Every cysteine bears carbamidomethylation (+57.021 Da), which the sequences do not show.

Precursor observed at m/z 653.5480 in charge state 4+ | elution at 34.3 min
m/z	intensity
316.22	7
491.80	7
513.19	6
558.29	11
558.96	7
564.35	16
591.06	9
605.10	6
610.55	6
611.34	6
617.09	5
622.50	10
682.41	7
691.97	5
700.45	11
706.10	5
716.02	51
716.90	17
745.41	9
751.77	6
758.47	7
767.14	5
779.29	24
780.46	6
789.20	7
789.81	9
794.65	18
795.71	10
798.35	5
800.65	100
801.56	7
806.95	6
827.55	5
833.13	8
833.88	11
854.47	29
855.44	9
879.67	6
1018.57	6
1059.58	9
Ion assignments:
558.96 y9(2+)
682.41 b6-H2O
700.45 b6
716.02 y11(2+)
745.41 y6
800.65 y19(3+)
854.47 y13(2+)
1018.57 b9
1059.58 y8
Suggested sequence: IVKETEGM[Oxidation]NYWQGWKN[Deamidated]HCEGK
Assignment confidence: uncertain
Alternatives: IVKETEGM[Oxidation]NYWQ[Deamidated]GWKNHCEGK, outside chance
Too few site-determining ions to place the modification firmly.

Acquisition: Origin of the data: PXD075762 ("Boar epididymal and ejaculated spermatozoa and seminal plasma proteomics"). The sample was obtained from Sus scrofa domesticus. SDS protein extraction, SDS-PAGE (4-20%) cut into 20 bands, in-gel digestion, C18 zip-tip cleanup; nanoLC (PepMap C18 50 cm, 90 min gradient) on LTQ Orbitrap Velos, positive DDA top-20 CID. Enzymatic digestion was performed using trypsin. Mass spectrometer LTQ Orbitrap Velos, fragmentation CID. Fragments were measured at unit resolution, so match them within 0.5 m/z.